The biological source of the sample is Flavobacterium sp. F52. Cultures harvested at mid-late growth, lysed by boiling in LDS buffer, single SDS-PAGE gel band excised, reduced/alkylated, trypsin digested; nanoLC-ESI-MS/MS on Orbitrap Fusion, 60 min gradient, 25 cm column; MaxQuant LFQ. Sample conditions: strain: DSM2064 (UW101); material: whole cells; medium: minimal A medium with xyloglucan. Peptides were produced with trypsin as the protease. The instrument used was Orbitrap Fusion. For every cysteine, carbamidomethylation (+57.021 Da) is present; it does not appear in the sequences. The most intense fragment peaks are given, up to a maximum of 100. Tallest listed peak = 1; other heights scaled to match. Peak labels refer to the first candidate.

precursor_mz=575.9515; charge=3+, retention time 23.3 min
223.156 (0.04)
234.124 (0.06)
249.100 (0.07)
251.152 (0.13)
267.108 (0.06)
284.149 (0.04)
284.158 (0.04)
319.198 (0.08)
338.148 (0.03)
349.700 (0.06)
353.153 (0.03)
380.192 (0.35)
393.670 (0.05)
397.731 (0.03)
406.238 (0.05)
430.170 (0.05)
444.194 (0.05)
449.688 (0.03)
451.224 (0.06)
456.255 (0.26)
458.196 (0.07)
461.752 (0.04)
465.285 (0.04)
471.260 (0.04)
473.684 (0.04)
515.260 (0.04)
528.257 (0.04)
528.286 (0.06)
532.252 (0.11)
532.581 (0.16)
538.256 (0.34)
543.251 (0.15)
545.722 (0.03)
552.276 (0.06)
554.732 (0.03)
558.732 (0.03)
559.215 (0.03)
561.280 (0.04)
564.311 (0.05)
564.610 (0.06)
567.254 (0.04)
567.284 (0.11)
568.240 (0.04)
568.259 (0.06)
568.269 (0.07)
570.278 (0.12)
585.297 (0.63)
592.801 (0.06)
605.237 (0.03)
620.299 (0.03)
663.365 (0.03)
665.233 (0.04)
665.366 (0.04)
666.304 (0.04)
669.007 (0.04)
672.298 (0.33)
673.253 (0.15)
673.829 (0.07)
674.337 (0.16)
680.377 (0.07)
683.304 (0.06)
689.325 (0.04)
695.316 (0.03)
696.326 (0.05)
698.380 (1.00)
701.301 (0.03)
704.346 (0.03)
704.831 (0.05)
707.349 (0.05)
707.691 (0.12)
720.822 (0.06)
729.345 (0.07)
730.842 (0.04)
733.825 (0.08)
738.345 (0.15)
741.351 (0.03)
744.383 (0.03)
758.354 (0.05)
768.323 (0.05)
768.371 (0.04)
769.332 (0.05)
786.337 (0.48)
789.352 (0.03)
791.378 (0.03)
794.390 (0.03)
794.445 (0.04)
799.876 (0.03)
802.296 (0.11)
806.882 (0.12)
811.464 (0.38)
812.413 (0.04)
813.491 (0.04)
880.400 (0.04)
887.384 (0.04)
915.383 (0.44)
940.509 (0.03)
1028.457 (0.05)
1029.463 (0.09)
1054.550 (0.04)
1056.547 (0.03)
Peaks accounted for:
319.198	y3
456.255	y4
585.297	y5
698.380	y6
349.700	y6++
811.464	y7
406.238	y7++
940.509	y8
1054.550	y9
673.829	y11++
738.345	y12++
806.882	y13++
538.256	y13+++
251.152	b2
380.192	b3
543.251	b4
672.298	b5
786.337	b6
393.670	b6++
915.383	b7
458.196	b7++
1028.457	b8
567.284	y5-H2O
568.269	y5-NH3
284.149	y5-H2O++
680.377	y6-H2O
794.445	y7-NH3
461.752	y8-H2O++
729.345	y12-H2O++
768.323	b6-H2O
449.688	b7-NH3++
695.316	b11-H2O++
730.842	b12-H2O++
223.156	a2
515.260	a4
887.384	a7
570.278	precursor-NH3+++
249.100	int(HE-H2O)
267.108	int(HE)
338.148	int(EHA)
430.170	int(HEY)
559.215	int(HEYE)
Candidate sequences:
- IHEYENELLEHATK, probability 99%
Mods: none | Elemental formula: C76H116N20O26 | Matched intensity: 67% | Precursor neutral mass: 1724.833 Da | Order not fixed by the main ion series: A12-K14